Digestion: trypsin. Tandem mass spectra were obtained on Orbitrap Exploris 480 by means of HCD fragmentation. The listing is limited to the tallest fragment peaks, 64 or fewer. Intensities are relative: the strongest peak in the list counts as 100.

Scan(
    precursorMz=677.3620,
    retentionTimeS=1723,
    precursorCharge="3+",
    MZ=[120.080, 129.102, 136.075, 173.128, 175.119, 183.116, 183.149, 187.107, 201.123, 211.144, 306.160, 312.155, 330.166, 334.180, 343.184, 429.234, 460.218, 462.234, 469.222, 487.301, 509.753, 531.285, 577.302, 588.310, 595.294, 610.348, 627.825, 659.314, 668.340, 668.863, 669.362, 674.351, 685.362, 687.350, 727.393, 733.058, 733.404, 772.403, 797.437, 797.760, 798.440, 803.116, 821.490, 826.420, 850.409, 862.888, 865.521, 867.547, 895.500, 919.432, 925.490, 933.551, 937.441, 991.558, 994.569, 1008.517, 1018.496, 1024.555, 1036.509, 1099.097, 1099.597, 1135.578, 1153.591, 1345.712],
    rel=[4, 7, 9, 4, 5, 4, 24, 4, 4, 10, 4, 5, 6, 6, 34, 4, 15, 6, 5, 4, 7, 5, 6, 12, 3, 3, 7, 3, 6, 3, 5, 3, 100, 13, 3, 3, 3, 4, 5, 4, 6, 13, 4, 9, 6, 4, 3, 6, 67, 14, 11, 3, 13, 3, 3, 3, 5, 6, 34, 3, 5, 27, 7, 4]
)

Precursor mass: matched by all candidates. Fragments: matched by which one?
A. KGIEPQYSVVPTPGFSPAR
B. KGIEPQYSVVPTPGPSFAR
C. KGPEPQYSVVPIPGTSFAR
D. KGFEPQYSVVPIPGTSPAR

Which one? D, KGFEPQYSVVPIPGTSPAR.

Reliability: confident, 99%
What each peak is:
mz,ion
685.362,y7
895.500,y9
343.184,y7^2
1036.509,b9
1135.578,b10
183.149,PI-CO internal
460.218,b8-H2O^2
919.432,b8-H2O
937.441,b8
687.350,b6
588.310,y6
211.144,PI internal
136.075,imm. Y
509.753,b9-H2O^2
334.180,y7-H2O^2
668.340,y7-NH3
462.234,b4
850.409,b7
798.440,y8
1018.496,b9-H2O
469.222,b8^2
175.119,y1
531.285,y5
1345.712,b12
187.107,SV internal
120.080,imm. F
994.569,y10
727.393,y14-H2O^2
1008.517,a9
674.351,PQYSVV internal